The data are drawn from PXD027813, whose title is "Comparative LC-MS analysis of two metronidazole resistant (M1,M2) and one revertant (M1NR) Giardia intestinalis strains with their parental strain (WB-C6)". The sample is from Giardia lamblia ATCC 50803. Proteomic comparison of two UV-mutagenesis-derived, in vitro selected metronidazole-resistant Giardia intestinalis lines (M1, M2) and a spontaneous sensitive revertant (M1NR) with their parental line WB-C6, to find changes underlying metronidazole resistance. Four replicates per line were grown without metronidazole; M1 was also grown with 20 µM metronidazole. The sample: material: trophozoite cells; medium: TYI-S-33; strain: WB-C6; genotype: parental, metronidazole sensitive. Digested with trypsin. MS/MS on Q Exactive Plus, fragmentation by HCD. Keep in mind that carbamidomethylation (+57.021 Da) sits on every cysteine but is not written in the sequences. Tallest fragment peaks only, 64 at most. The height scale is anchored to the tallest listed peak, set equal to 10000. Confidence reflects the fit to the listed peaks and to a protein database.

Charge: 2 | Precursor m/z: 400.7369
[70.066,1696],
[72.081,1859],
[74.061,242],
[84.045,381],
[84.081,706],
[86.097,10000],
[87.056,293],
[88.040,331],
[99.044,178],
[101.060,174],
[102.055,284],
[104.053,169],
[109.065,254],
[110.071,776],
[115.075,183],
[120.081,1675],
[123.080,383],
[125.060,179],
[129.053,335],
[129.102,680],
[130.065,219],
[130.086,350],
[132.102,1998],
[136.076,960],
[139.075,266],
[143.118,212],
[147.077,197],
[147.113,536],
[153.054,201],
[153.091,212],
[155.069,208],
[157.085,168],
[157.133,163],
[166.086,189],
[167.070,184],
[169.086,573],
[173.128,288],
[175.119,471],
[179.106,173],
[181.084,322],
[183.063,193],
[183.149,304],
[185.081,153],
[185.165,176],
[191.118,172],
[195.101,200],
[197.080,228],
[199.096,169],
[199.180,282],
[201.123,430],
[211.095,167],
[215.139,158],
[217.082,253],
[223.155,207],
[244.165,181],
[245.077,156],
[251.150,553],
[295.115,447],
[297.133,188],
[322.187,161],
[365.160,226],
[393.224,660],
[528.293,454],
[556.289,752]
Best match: HLAAYLL (tentative)
Observed mass: 799.459 Da
Interpreted peaks:
132.102,y1
251.150,b2
322.187,b3
393.224,b4
556.289,b5
223.155,a2
528.293,a5
86.097,immonium L/I
110.071,immonium H
136.076,immonium Y